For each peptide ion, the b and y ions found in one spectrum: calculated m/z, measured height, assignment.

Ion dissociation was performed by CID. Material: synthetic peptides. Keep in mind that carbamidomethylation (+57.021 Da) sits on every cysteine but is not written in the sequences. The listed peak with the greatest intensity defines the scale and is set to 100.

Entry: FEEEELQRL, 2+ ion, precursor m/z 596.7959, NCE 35
277.12 <28.0%> <b2>,
288.20 <22.0%> <y2>,
329.70 <1.0%> <y5(2+)>,
406.16 <11.0%> <b3>,
416.26 <30.0%> <y3>,
458.74 <13.0%> <y7(2+)>,
523.26 <13.0%> <y8(2+)>,
529.35 <25.0%> <y4>,
531.25 <100.0%> <b8(2+)>,
535.20 <12.0%> <b4>,
658.39 <16.0%> <y5>,
664.25 <10.0%> <b5>,
777.33 <15.0%> <b6>,
787.43 <23.0%> <y6>,
905.39 <13.0%> <b7>,
916.47 <55.0%> <y7>,
1045.52 <3.0%> <y8>,
1061.49 <5.0%> <b8>

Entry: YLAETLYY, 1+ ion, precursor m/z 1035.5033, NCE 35
345.14 <4.8%> <y2>,
348.19 <2.4%> <b3>,
477.23 <8.4%> <b4>,
559.28 <3.6%> <y4>,
578.28 <16.9%> <b5>,
688.32 <3.6%> <y5>,
691.37 <75.9%> <b6>,
759.36 <4.8%> <y6>,
854.43 <100.0%> <b7>,
872.44 <1.2%> <y7>

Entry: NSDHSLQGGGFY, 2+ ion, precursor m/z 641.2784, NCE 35
182.08 <1.0%> <y1>,
329.15 <13.0%> <y2>,
386.17 <4.0%> <y3>,
443.19 <4.0%> <y4>,
448.70 <2.0%> <b9(2+)>,
454.17 <4.0%> <b4>,
477.21 <12.0%> <b10(2+)>,
483.23 <1.0%> <y9(2+)>,
500.21 <32.0%> <y5>,
540.74 <3.0%> <y10(2+)>,
541.20 <30.0%> <b5>,
550.74 <100.0%> <b11(2+)>,
584.26 <3.0%> <y11(2+)>,
628.27 <15.0%> <y6>,
654.28 <12.0%> <b6>,
741.36 <2.0%> <y7>,
782.34 <54.0%> <b7>,
828.39 <2.0%> <y8>,
839.36 <11.0%> <b8>,
896.39 <15.0%> <b9>,
953.41 <29.0%> <b10>,
965.45 <1.0%> <y9>,
1080.47 <3.0%> <y10>,
1100.48 <15.0%> <b11>

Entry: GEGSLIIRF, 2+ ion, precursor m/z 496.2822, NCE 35
166.09 <14.0%> <y1>,
187.07 <16.0%> <b2>,
244.09 <6.0%> <b3>,
322.19 <50.0%> <y2>,
331.12 <14.0%> <b4>,
374.74 <1.0%> <y6(2+)>,
403.25 <7.0%> <y7(2+)>,
413.74 <62.0%> <b8(2+)>,
435.27 <75.0%> <y3>,
444.21 <31.0%> <b5>,
548.36 <100.0%> <y4>,
557.29 <31.0%> <b6>,
661.44 <39.0%> <y5>,
670.38 <28.0%> <b7>,
748.47 <9.0%> <y6>,
805.49 <56.0%> <y7>,
826.48 <54.0%> <b8>